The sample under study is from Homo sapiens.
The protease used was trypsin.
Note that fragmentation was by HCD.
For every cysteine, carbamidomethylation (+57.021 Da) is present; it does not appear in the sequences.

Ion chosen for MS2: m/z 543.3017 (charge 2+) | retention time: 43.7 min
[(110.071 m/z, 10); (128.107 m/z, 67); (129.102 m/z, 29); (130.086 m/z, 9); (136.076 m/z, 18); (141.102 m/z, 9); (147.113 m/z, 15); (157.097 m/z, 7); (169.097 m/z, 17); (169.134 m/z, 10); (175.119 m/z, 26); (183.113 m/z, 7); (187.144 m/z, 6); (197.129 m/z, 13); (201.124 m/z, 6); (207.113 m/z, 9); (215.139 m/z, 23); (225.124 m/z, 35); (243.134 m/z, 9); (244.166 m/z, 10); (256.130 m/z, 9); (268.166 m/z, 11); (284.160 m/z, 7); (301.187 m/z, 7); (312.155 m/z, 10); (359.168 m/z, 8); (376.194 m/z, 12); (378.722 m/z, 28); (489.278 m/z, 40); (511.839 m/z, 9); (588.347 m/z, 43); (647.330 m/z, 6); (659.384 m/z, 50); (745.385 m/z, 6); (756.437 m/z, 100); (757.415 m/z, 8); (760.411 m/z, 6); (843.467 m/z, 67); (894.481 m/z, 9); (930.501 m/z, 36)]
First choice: [Acetyl]-LSSPAVINSR (confident, 99%)
Mods: acetylation on the N-terminus
Calculated monoisotopic mass: 1084.5877 Da
Mass error: +1.1 ppm
Explained intensity: 74%
Protein's organism: Homo sapiens
Observed mass: 1084.589 Da
Residues whose order the peaks leave open: N8-S9
Annotated peaks:
y7: 756.437
a1: 128.107
y8: 843.467
y6: 659.384
y5: 588.347
y4: 489.278
y9: 930.501
b2-H2O: 225.124
y7++: 378.722
y1: 175.119
a2: 215.139
int(PA): 169.097
y3: 376.194
int(PAV): 268.166
b3-H2O: 312.155
b2: 243.134
int(SPA): 256.130
int(PA-CO): 141.102
y3-NH3: 359.168